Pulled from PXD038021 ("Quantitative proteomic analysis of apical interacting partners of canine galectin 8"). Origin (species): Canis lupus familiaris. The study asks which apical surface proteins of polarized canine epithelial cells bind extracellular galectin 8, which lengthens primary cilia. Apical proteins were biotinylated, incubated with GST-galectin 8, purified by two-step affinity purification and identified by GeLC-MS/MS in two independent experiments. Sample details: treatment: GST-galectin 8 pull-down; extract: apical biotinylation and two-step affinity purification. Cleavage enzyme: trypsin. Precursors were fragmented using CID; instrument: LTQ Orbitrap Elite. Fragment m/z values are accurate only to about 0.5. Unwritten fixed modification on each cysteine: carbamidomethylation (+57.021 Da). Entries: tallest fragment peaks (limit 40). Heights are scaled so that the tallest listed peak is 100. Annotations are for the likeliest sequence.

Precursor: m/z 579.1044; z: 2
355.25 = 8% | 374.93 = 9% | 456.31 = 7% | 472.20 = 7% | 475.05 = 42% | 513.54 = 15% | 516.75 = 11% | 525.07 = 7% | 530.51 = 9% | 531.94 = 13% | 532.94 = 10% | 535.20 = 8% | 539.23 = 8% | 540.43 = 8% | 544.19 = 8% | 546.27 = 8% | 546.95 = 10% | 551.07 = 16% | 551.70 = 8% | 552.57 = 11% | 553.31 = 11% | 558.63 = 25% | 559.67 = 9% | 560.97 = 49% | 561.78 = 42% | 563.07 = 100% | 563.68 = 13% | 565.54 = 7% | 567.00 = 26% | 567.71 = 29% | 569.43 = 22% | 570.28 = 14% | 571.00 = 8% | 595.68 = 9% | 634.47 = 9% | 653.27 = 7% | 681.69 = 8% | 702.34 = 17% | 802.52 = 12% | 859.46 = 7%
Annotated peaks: none
Ranking: unassigned
Observed mass: 1156.194 Da